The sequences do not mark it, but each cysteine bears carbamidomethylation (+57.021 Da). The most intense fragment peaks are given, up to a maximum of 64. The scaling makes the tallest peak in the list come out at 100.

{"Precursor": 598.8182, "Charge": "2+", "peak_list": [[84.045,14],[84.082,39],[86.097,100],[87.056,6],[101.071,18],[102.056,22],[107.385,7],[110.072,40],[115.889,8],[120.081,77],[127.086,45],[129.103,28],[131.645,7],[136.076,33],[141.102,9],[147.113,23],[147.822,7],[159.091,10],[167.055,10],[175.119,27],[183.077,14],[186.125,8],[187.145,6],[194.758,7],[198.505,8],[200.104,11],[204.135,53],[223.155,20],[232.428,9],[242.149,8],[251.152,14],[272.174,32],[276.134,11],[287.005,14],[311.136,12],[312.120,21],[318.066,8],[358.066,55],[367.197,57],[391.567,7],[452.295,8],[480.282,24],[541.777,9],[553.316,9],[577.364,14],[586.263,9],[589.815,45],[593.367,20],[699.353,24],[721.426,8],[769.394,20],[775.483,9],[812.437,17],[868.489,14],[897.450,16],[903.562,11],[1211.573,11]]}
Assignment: QAEFQILYGK
Match confidence: very strong
Modifications: none; Bond coverage: 8 of 9; Protein's organism: Pseudomonas aeruginosa; Neutral mass: 1195.622 Da; Residues whose order the peaks leave open: Q1-A2
Peak assignments: {"84.05": "imm. E-H2O", "84.08": "imm. K-NH3", "86.10": "imm. L/I", "101.07": "a1", "102.06": "imm. E", "120.08": "imm. F", "129.10": "y1-H2O", "136.08": "imm. Y", "147.11": "y1", "183.08": "b2-NH3", "186.13": "y2-H2O", "200.10": "b2", "204.14": "y2", "242.15": "int(QI)", "276.13": "int(FQ)", "311.14": "b3-H2O", "312.12": "b3-NH3", "367.20": "y3", "480.28": "y4", "586.26": "b5-H2O", "589.82": "precursor-H2O^2", "593.37": "y5", "699.35": "b6-H2O", "721.43": "y6", "812.44": "b7-H2O", "868.49": "y7"}

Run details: Sample source (organism): Pseudomonas aeruginosa BWHPSA046. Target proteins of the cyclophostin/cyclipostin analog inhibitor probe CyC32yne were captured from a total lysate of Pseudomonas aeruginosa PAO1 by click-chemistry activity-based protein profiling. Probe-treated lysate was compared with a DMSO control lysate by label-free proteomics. The sample: strain: PAO1; material: total cell lysate; extract: streptavidin enrichment of desthiobiotin-clicked proteins. Proteins were digested with trypsin. Spectra were acquired on Q Exactive Plus. Processing: isotope clusters collapsed and converted to charge 1; other peaks left as measured.